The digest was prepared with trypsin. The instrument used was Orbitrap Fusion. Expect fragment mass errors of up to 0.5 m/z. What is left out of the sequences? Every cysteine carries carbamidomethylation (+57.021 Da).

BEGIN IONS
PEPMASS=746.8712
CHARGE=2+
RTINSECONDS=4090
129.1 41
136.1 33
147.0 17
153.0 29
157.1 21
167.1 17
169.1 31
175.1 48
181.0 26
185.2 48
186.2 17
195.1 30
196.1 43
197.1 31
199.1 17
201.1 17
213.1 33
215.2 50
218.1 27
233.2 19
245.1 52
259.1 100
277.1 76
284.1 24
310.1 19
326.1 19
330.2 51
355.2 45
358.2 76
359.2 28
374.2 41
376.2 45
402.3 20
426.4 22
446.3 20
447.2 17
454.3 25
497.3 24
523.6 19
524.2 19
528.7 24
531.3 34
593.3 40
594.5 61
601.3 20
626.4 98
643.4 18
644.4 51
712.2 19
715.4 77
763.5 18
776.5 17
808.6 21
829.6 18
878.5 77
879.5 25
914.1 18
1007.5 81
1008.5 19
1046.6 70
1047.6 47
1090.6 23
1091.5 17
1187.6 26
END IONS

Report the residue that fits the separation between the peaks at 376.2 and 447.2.
With a residue mass of 71.0, alanine (A) matches the gap of 71.0.

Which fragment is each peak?
| m/z | ion |
|---|---|
| 147.0 | y1 +K |
| 218.1 | y2 +A |
| 446.3 | y4 +LD |
| 593.3 | y5 +F |
| 763.5 | y7 +AV |
| 878.5 | y8 +D |
| 1046.6 | y10 +PA |
| 277.1 | b2 +EM(+15.99) |
| 376.2 | b3 +V |
| 447.2 | b4 +A |
| 129.1 | y1-H2O |
| 201.1 | y2-NH3 |
| 259.1 | b2-H2O |
| 358.2 | b3-H2O |
| 879.5 | y8+i |

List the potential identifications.
EM(+15.99)VAPADAVFLDAK - 0.99

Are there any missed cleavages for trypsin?
Missed cleavages: none.

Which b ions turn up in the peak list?
b2, b3 and b4.